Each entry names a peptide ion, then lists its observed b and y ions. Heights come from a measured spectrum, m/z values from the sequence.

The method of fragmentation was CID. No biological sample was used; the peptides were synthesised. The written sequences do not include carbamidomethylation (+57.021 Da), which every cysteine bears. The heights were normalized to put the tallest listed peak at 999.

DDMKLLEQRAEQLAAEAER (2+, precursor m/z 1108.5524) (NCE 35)
1. 375.20 / 30 <y3>
2. 575.28 / 20 <y5>
3. 603.28 / 10 <b5>
4. 646.32 / 20 <y6>
5. 686.35 / 80 <y12++>
6. 759.40 / 20 <y7>
7. 845.41 / 20 <b7>
8. 863.96 / 50 <y15++>
9. 887.46 / 70 <y8>
10. 928.01 / 20 <y16++>
11. 973.47 / 20 <b8>
12. 993.53 / 999 <y17++>
13. 1016.50 / 20 <y9>
14. 1051.04 / 649 <y18++>
15. 1087.54 / 100 <y10>
16. 1129.57 / 20 <b9>
17. 1329.65 / 60 <b11>
18. 1371.70 / 40 <y12>
19. 1457.71 / 20 <b12>
20. 1570.79 / 10 <b13>
21. 1641.83 / 10 <b14>
22. 1841.91 / 30 <b16>

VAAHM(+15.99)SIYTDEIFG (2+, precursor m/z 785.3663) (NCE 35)
1. 223.11 / 30 <y2>
2. 336.19 / 30 <y3>
3. 465.23 / 10 <y4>
4. 526.24 / 10 <b5>
5. 553.25 / 50 <b10++>
6. 580.26 / 20 <y5>
7. 613.28 / 10 <b6>
8. 617.77 / 719 <b11++>
9. 674.32 / 999 <b12++>
10. 681.31 / 70 <y6>
11. 700.31 / 20 <y12++>
12. 726.36 / 260 <b7>
13. 735.83 / 10 <y13++>
14. 747.85 / 609 <b13++>
15. 844.37 / 150 <y7>
16. 889.42 / 160 <b8>
17. 957.46 / 10 <y8>
18. 990.47 / 80 <b9>
19. 1105.50 / 60 <b10>
20. 1234.54 / 210 <b11>
21. 1347.62 / 390 <b12>

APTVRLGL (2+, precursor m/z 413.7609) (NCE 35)
1. 132.10 / 20 <y1>
2. 169.10 / 140 <b2>
3. 189.12 / 30 <y2>
4. 270.14 / 40 <b3>
5. 279.19 / 20 <y5++>
6. 302.21 / 30 <y3>
7. 329.72 / 180 <y6++>
8. 348.21 / 60 <b7++>
9. 369.21 / 80 <b4>
10. 378.24 / 999 <y7++>
11. 458.31 / 160 <y4>
12. 525.31 / 50 <b5>
13. 557.38 / 180 <y5>
14. 638.40 / 30 <b6>
15. 658.42 / 440 <y6>
16. 695.42 / 50 <b7>
17. 755.48 / 20 <y7>

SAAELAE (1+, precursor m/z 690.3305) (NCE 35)
1. 332.18 / 40 <y3>
2. 359.16 / 70 <b4>
3. 461.22 / 40 <y4>
4. 472.24 / 440 <b5>
5. 532.26 / 60 <y5>
6. 543.28 / 999 <b6>

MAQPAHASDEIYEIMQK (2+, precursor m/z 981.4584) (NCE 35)
1. 331.14 / 20 <b3>
2. 406.21 / 110 <y3>
3. 499.23 / 20 <b5>
4. 519.30 / 90 <y4>
5. 636.29 / 110 <b6>
6. 648.34 / 70 <y5>
7. 657.79 / 20 <b12++>
8. 707.33 / 130 <b7>
9. 722.31 / 90 <b13++>
10. 732.35 / 160 <y12++>
11. 767.86 / 40 <y13++>
12. 778.86 / 60 <b14++>
13. 794.36 / 40 <b8>
14. 811.40 / 120 <y6>
15. 816.39 / 999 <y14++>
16. 844.38 / 30 <b15++>
17. 880.42 / 40 <y15++>
18. 908.41 / 30 <b16++>
19. 909.39 / 130 <b9>
20. 915.94 / 60 <y16++>
21. 924.49 / 60 <y7>
22. 1038.43 / 60 <b10>
23. 1053.53 / 190 <y8>
24. 1151.52 / 160 <b11>
25. 1168.56 / 70 <y9>
26. 1255.59 / 320 <y10>
27. 1314.58 / 100 <b12>
28. 1326.62 / 380 <y11>
29. 1443.62 / 180 <b13>
30. 1463.68 / 200 <y12>
31. 1534.72 / 40 <y13>
32. 1556.70 / 230 <b14>
33. 1631.77 / 290 <y14>
34. 1687.75 / 110 <b15>
35. 1815.80 / 20 <b16>

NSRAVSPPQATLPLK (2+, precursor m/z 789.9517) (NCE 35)
1. 260.20 / 10 <y2>
2. 356.69 / 20 <b7++>
3. 357.25 / 420 <y3>
4. 358.18 / 80 <b3>
5. 405.22 / 10 <b8++>
6. 429.22 / 30 <b4>
7. 469.25 / 40 <b9++>
8. 470.33 / 60 <y4>
9. 504.76 / 50 <b10++>
10. 528.29 / 140 <b5>
11. 555.29 / 90 <b11++>
12. 571.38 / 50 <y5>
13. 611.36 / 50 <y12++>
14. 611.83 / 70 <b12++>
15. 615.32 / 270 <b6>
16. 642.42 / 70 <y6>
17. 660.36 / 70 <b13++>
18. 689.41 / 50 <y13++>
19. 712.37 / 10 <b7>
20. 716.90 / 30 <b14++>
21. 732.93 / 40 <y14++>
22. 770.48 / 10 <y7>
23. 867.53 / 30 <y8>
24. 937.48 / 90 <b9>
25. 964.58 / 280 <y9>
26. 1008.52 / 100 <b10>
27. 1051.61 / 110 <y10>
28. 1109.57 / 140 <b11>
29. 1150.68 / 40 <y11>
30. 1221.72 / 80 <y12>
31. 1222.65 / 999 <b12>
32. 1432.79 / 60 <b14>

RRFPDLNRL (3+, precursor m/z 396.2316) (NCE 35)
1. 132.10 / 110 <y1>
2. 288.20 / 20 <y2>
3. 336.68 / 480 <b5++>
4. 364.21 / 20 <y6++>
5. 402.25 / 40 <y3>
6. 450.25 / 30 <b7++>
7. 515.33 / 140 <y4>
8. 528.30 / 999 <b8++>
9. 630.36 / 10 <y5>